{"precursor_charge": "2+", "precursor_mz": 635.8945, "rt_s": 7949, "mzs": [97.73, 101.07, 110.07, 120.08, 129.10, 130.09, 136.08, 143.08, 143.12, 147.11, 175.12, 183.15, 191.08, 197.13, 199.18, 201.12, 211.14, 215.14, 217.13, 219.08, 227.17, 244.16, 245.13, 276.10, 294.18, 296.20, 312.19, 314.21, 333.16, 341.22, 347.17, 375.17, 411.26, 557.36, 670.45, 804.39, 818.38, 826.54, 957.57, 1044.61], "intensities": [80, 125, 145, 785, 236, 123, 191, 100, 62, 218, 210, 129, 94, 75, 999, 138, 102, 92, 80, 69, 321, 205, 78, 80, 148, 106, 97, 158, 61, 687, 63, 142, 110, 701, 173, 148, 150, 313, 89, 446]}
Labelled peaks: 147.11 -> y1 +K, 557.36 -> y5, 670.45 -> y6 +I, 826.54 -> y8 +GV, 957.57 -> y9 +M, 1044.61 -> y10 +S, 227.17 -> b2 +LI, 314.21 -> b3 +S, 129.10 -> y1-H2O, 130.09 -> y1-NH3, 296.20 -> b3-H2O, 199.18 -> a2, 183.15 -> internal IP-CO, 191.08 -> internal SM-CO, 197.13 -> internal TL-H2O, 201.12 -> internal IS, 211.14 -> internal IP, 215.14 -> internal TL, 219.08 -> internal SM, 276.10 -> internal SMG, 294.18 -> internal IPT-H2O, 312.19 -> internal IPT, 375.17 -> internal SMGV, 411.26 -> internal VIPT
Sequence: LISMGVIPTLVK
Certainty: 0.99
Next best: none close
PTMs: none; Calculated mass: 1269.7730 Da; Precursor mass error: +1.1 ppm; Matched intensity: 62%; Bond coverage: 6 of 11; Neutral mass: 1269.774 Da; Peptide ends: one end was not made by the enzyme; Stretches of unproven order: G5-V6, P8-V11

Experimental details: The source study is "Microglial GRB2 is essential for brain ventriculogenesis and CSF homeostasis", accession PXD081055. Source organism: Mus musculus. Sample conditions: material: whole brain; genotype: wild type (Grb2 fl/fl control). The protease used was trypsin. The peptide ions were fragmented by HCD; the mass spectrometer was Q Exactive Plus.